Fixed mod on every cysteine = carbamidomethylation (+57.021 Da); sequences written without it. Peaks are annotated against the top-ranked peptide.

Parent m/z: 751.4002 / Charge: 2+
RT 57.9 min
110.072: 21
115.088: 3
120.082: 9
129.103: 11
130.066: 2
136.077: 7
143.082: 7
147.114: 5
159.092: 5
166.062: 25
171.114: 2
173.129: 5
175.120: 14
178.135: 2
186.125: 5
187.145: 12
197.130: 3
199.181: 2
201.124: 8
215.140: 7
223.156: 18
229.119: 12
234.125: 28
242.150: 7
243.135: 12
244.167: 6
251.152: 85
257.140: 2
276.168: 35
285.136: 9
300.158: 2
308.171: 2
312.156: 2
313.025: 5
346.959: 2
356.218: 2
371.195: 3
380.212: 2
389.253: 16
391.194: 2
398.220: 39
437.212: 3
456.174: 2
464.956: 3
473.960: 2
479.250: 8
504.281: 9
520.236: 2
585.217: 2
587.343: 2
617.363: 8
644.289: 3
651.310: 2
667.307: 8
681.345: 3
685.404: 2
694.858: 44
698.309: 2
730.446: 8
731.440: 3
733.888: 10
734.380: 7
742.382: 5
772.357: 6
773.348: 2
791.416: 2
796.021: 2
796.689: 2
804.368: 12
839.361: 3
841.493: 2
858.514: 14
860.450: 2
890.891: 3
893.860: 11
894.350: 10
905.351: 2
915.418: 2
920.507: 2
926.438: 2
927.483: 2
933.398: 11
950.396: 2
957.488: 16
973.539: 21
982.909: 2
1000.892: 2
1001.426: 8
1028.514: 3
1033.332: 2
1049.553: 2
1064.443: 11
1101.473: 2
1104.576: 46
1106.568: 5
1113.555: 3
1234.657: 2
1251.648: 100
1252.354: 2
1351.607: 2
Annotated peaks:
110.072: Imm-H
120.082: Imm-F
175.120: y1
187.145: TI-CO internal
197.130: TI-H2O internal
201.124: LD-CO internal
215.140: TI internal
223.156: a2
229.119: LD internal
242.150: QL internal
251.152: b2
257.140: HF-CO internal
285.136: HF internal
380.212: b3-H2O
389.253: y3
398.220: b3
504.281: y4
617.363: y5
644.289: b5
694.858: y11++
730.446: y6
772.357: b6
841.493: y7-NH3
858.514: y7
973.539: y8
1104.576: y9
1113.555: b9
1251.648: y10
Interpretation: LHFMDQLLDTIR
Match probability: 99%
Modifications: none; Mass error: +6.6 ppm; Explained intensity: 58%; Backbone bonds with an ion: 10 of 11; Observed mass: 1500.786 Da; Residues the ladder does not order: T10-I11

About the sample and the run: The sample comes from Homo sapiens. Fragmentation = HCD.